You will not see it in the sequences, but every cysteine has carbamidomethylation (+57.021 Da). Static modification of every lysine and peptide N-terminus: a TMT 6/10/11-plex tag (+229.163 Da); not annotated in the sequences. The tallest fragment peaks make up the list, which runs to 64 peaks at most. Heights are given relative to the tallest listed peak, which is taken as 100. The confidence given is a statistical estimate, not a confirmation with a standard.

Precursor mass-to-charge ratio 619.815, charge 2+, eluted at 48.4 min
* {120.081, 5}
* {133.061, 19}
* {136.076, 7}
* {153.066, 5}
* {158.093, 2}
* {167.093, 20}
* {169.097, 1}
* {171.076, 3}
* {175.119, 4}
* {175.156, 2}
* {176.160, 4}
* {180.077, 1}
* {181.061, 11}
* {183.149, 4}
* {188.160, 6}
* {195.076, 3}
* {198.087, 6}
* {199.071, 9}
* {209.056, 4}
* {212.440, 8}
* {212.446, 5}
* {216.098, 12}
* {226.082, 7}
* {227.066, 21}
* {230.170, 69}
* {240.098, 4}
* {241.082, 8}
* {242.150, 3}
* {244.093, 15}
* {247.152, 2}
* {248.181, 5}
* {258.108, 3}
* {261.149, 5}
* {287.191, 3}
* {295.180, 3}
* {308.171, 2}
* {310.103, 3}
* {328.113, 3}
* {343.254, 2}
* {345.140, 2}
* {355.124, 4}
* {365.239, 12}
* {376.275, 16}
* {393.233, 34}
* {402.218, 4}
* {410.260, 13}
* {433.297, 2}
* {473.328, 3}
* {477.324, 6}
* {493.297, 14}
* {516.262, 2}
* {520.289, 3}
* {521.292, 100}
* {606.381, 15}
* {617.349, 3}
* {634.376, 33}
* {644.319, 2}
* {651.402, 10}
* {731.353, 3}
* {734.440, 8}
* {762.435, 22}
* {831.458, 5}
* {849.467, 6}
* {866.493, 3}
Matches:
1. YQLQSQEN - confident
Formula: C50[13C]4H84N13[15N]O19
Monoisotopic mass: 1237.6142 Da
Bond coverage: 6 of 7
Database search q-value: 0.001
Taxon: Mus musculus
Precursor neutral mass: 1237.615 Da
Cleavage: one end was not made by the enzyme
Peak labels:
133.061 → y1
136.076 → imm Y
198.087 → int QS-H2O
216.098 → int QS
230.170 → cleaved tag
240.098 → int QE-H2O
242.150 → int QL
244.093 → y2-H2O
258.108 → int QE
345.140 → int SQE
365.239 → a1
393.233 → b1
493.297 → a2
521.292 → b2
606.381 → a3
617.349 → b3-NH3
634.376 → b3
734.440 → a4
762.435 → b4
831.458 → b5-H2O
849.467 → b5

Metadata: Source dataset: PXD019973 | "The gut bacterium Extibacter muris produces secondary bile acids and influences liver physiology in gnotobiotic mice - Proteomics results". Taxonomy: Mus musculus. Experimental condition: material: liver. Protease for the digest: trypsin. Source instrument: Q Exactive HF.